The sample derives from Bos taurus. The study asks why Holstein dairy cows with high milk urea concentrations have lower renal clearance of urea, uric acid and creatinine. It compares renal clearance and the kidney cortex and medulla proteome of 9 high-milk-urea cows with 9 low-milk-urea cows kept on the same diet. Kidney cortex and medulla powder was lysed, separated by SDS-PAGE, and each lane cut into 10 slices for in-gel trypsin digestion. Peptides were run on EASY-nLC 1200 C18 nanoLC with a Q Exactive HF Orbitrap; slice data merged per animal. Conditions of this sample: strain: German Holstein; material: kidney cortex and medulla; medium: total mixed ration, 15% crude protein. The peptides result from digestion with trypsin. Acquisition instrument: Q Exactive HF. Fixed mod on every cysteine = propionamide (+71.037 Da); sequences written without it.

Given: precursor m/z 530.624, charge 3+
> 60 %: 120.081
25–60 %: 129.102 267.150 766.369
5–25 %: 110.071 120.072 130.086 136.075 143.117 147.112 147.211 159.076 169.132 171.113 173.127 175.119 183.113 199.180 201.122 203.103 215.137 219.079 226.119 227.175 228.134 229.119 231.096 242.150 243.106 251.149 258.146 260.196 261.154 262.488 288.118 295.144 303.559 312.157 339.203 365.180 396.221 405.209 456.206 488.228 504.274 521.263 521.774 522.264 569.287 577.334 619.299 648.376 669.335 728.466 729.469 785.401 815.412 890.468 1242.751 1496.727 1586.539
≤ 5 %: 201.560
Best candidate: TEGLSVLNQAM[+15.9949]AVIK
Probability correct: 0.99
Also possible: -
Elemental formula: C68H120N18O23S; Calculated mass: 1588.8494 Da; Explained intensity: 23%; Bond coverage: 8 of 14; Protein: Eukaryotic translation initiation factor 2 subunit 1 (EIF2S1, P68102); Species: Bos taurus; Stretches of unproven order: T1-E2, L4-S5, V6-L7, N8-Q9, M11-V13
Marked peaks:
* 129.10 = y1-H2O
* 130.09 = y1-NH3
* 147.11 = y1
* 203.10 = a2
* 231.10 = b2
* 260.20 = y2
* 288.12 = b3
* 488.23 = b5
* 569.29 = b6-H2O
* 577.33 = y5
* 648.38 = y6
* 890.47 = y8
Probably co-isolated: FFFDVGSNK (2+, m/z 530.76): y2 261.15, b2 295.14, y4 405.21, y5 504.27, y6 619.30, y7 766.37